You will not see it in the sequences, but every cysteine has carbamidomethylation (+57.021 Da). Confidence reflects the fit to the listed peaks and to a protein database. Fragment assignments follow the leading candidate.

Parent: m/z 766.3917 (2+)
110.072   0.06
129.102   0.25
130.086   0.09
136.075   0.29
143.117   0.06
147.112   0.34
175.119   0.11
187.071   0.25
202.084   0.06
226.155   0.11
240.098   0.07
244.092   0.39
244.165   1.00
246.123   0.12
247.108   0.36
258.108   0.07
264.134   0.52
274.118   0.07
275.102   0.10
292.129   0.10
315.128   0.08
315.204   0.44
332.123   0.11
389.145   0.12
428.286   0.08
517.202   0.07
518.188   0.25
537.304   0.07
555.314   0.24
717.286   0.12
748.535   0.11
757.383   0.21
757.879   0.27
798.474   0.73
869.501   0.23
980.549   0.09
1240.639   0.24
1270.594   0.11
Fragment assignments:
- 147.112: y1 +K
- 244.165: y2 +P
- 315.204: y3 +A
- 428.286: y4 +L
- 798.474: y8
- 869.501: y9 +A
- 1240.639: y13
- 292.129: b2 +QY
- 129.102: y1-H2O
- 130.086: y1-NH3
- 226.155: y2-H2O
- 980.549: y10-NH3
- 274.118: b2-H2O
- 275.102: b2-NH3
- 332.123: b3-NH3
- 389.145: b4-NH3
- 517.202: b5-H2O
- 518.188: b5-NH3
- 717.286: b7-NH3
- 1270.594: b13-H2O
- 264.134: a2
- 757.383: prec-H2O++
- 757.879: prec-NH3++
- 187.071: int GE
- 240.098: int EQ-H2O
- 244.092: int GGE
- 258.108: int EQ
- 315.128: int GEQ
- 555.314: int PSSVLA
- 136.075: Y immonium
Proposed peptide: QYGGEQAPSSVLAPK (prob. 99%)
Modifications: none
Backbone bonds with an ion: 7 of 14
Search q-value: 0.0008
Observed mass: 1530.769 Da

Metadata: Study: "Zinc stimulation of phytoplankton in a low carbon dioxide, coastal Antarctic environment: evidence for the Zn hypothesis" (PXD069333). Shipboard incubation experiments with natural coastal Antarctic phytoplankton communities tested whether zinc, iron and vitamin B12 limit growth. Seawater was amended with iron, zinc, B12, combinations, or the iron chelator desferrioxamine B, and the biomass was analysed by metaproteomics to detect zinc and iron stress proteins. The sample: organism: marine phytoplankton community (marine metagenome); material: seawater particulate biomass on GFF filter; setting: coastal Antarctic surface ocean, shipboard incubation. Proteins were cut into peptides with trypsin. Mass spectrometer used: Orbitrap Fusion.